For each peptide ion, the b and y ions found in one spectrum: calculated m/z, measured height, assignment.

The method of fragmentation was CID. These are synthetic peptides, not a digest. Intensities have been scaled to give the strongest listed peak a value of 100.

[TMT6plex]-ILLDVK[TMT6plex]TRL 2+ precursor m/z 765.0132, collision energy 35
343.25 22 b1
389.25 2 y3
423.29 14 y5(2+)
456.34 19 b2
480.81 1 y6(2+)
537.35 2 y7(2+)
569.42 13 b3
570.89 5 b6(2+)
593.89 7 y8(2+)
621.42 4 b7(2+)
684.45 100 b4
699.47 43 b8(2+)
746.51 11 y4
783.52 4 b5
845.58 97 y5
960.60 21 y6
1073.69 23 y7
1140.78 2 b6
1186.77 37 y8
1241.82 1 b7

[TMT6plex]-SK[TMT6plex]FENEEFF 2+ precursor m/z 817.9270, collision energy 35
313.15 2 y2
317.20 1 b1
475.79 11 b4(2+)
532.81 12 b5(2+)
571.24 21 y4
597.33 39 b6(2+)
661.85 100 b7(2+)
674.46 3 b2
685.28 95 y5
735.39 79 b8(2+)
950.57 5 b4
1064.61 2 b5
1193.66 3 b6
1318.65 2 y8
1322.70 5 b7

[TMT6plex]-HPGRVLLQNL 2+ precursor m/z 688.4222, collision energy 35
246.14 1 y2
367.23 34 b1
374.20 1 y3
388.74 2 b5(2+)
428.27 1 y7(2+)
445.28 6 b6(2+)
456.78 2 y8(2+)
487.29 6 y4
501.82 7 b7(2+)
505.31 1 y9(2+)
521.30 2 b3
565.85 23 b8(2+)
600.37 3 y5
622.87 71 b9(2+)
677.40 4 b4
776.47 6 b5
889.56 5 b6
912.56 2 y8
1002.64 8 b7
1009.62 100 y9
1130.70 6 b8

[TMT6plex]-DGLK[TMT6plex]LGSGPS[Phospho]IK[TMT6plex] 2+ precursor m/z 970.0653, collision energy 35
345.20 32 b1
376.28 69 y1
402.22 3 b2
489.36 33 y2
515.30 8 b3
593.86 2 b8(2+)
642.39 2 b9(2+)
656.36 7 y3
712.92 18 y9(2+)
725.89 4 b10(2+)
753.41 8 y4
769.46 2 y10(2+)
782.43 18 b11(2+)
797.97 100 y11(2+)
810.43 10 y5
872.56 86 b4
897.46 9 y6
954.49 11 y7
985.64 34 b5
1042.67 18 b6
1067.57 9 y8
1129.70 23 b7
1186.72 27 b8
1283.77 2 b9
1424.83 4 y9
1450.77 2 b10
1563.85 17 b11
1594.93 22 y11

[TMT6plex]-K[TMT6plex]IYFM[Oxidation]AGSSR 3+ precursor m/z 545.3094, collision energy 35
294.22 2 b1(2+)
350.76 2 b2(2+)
432.29 4 b3(2+)
505.83 2 b4(2+)
524.25 100 y9(2+)
643.37 1 b7(2+)

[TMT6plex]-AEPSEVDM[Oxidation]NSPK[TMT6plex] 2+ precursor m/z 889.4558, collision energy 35
301.21 11 b1
376.28 8 y1
430.25 58 b2
473.33 47 y2
527.30 2 b3
560.36 13 y3
614.33 4 b4
674.40 12 y4
739.36 2 y11(2+)
743.38 24 b5
821.44 57 y5
842.45 23 b6
936.47 10 y6
957.47 100 b7
1035.53 10 y7
1104.51 3 b8
1164.58 2 y8
1218.55 8 b9
1251.61 2 y9
1305.58 17 b10
1348.66 45 y10
1402.64 1 b11
1477.70 4 y11

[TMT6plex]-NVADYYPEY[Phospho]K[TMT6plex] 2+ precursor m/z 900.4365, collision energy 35
344.21 13 b1
376.28 6 y1
443.28 16 b2
514.32 13 b3
619.31 15 y2
629.35 100 b4
748.35 2 y3
792.41 41 b5
845.40 90 y4
955.47 58 b6
1008.46 31 y5
1052.53 1 b7
1171.53 74 y6
1181.57 10 b8
1286.55 13 y7
1357.59 15 y8
1424.60 3 b9
1456.66 4 y9

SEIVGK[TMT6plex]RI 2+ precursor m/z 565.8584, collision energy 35
217.08 9 b2
288.20 2 y2
330.17 10 b3
351.74 3 y4(2+)
401.28 22 y5(2+)
422.26 2 b6(2+)
429.23 4 b4
457.82 100 y6(2+)
486.26 8 b5
500.31 34 b7(2+)
522.34 22 y7(2+)
645.46 2 y3
702.48 6 y4
801.55 7 y5
843.51 5 b6
914.63 3 y6

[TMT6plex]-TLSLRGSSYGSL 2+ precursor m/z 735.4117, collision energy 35
219.13 2 y2
276.16 1 y3
331.22 13 b1
413.71 2 y8(2+)
429.27 3 b6(2+)
439.22 4 y4
444.30 12 b2
472.79 5 b7(2+)
516.31 11 b8(2+)
526.25 2 y5
531.33 15 b3
570.31 2 y11(2+)
597.84 30 b9(2+)
613.28 8 y6
626.35 39 b10(2+)
644.42 13 b4
669.86 100 b11(2+)
670.30 51 y7
800.52 11 b5
826.41 8 y8
857.54 1 b6
939.49 8 y9
944.57 4 b7
1026.52 28 y10
1031.60 6 b8
1139.61 30 y11
1194.67 5 b9
1251.69 6 b10
1338.72 1 b11

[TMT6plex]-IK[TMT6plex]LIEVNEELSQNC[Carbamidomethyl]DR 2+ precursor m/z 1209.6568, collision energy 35
450.18 3 y3
564.22 10 y4
575.74 2 y9(2+)
692.28 8 y5
699.44 17 b8(2+)
700.51 52 b2
763.96 7 b9(2+)
779.31 28 y6
813.60 57 b3
820.51 7 b10(2+)
864.02 2 b11(2+)
892.39 58 y7
926.68 72 b4
928.05 15 b12(2+)
985.07 7 b13(2+)
1021.44 52 y8
1038.53 52 y15(2+)
1055.72 93 b5
1122.60 57 b15(2+)
1150.48 23 y9
1154.79 72 b6
1264.52 58 y10
1268.83 32 b7
1363.59 100 y11
1397.88 40 b8
1492.63 65 y12
1526.92 65 b9
1605.72 58 y13
1640.00 38 b10
1718.80 58 y14
1727.04 13 b11
1855.09 15 b12
1969.14 3 b13

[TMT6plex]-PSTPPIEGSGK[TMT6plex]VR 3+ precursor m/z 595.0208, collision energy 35
175.12 3 y1
274.19 1 y2
344.74 2 y4(2+)
388.25 2 y5(2+)
414.26 8 b2
416.76 64 y6(2+)
481.29 5 y7(2+)
515.30 40 b3
537.83 2 y8(2+)
586.35 10 y9(2+)
612.36 1 b4
631.45 1 y3
634.88 100 y10(2+)
685.40 8 y11(2+)
688.47 5 y4
728.92 10 y12(2+)
755.44 25 b11(2+)
775.50 2 y5
804.97 36 b12(2+)
822.49 9 b6
832.52 15 y6
951.53 23 b7
961.56 8 y7
1074.65 2 y8
1095.59 1 b9
1171.70 7 y9
1268.75 10 y10
1456.83 1 y12